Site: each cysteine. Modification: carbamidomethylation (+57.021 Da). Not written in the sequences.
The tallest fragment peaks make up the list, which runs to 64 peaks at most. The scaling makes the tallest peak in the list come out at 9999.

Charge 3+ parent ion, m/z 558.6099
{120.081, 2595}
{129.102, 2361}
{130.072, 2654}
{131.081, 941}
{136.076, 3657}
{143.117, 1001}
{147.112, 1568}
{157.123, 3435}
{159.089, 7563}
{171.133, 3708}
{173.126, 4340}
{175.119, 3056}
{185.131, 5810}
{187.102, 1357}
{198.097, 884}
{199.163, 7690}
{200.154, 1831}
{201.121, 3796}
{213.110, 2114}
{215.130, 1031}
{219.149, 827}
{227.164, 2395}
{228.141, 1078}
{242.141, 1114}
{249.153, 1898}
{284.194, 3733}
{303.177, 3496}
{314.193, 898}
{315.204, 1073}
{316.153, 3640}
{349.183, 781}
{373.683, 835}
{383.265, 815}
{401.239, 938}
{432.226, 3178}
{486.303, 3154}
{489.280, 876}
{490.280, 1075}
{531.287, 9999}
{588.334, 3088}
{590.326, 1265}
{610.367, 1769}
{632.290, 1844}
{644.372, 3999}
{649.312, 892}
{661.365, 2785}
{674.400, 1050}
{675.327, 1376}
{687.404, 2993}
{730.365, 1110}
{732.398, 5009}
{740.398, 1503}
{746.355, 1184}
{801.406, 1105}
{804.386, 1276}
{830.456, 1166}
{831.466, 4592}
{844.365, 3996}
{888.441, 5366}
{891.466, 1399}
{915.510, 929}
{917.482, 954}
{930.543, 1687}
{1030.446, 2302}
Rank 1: ASTKEDPDWLVEQR
Assignment confidence: 0.99
Elemental formula: C72H112N20O26
Monoisotopic mass: 1672.8057 Da
Matched intensity: 24%
Backbone bonds with an ion: 6 of 13
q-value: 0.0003
Measured neutral mass: 1672.808 Da
Order not shown by the fragments: A1-D6, P7-D8, V11-E12
What each peak is: 175.119 y1; 303.177 y2; 531.287 y4; 644.372 y5; 830.456 y6; 632.290 b6; 844.365 b8; 1030.446 b9; 131.081 a2; 159.089 W immonium
Probably co-isolated: ALVVAAQLSSR, 2+, precursor 557.83. Ions: 284.194 b3; 349.183 y3; 383.265 b4; 590.326 y5; 661.365 y6; 732.398 y7; 831.466 y8

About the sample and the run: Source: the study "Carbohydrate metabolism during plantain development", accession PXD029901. Sample species: Musa AAB Group. Conditions of this sample: material: fruit pulp; extract: phenol extraction, ammonium acetate precipitation, tryptic digest. enzyme=trypsin. Spectrometer: Q Exactive.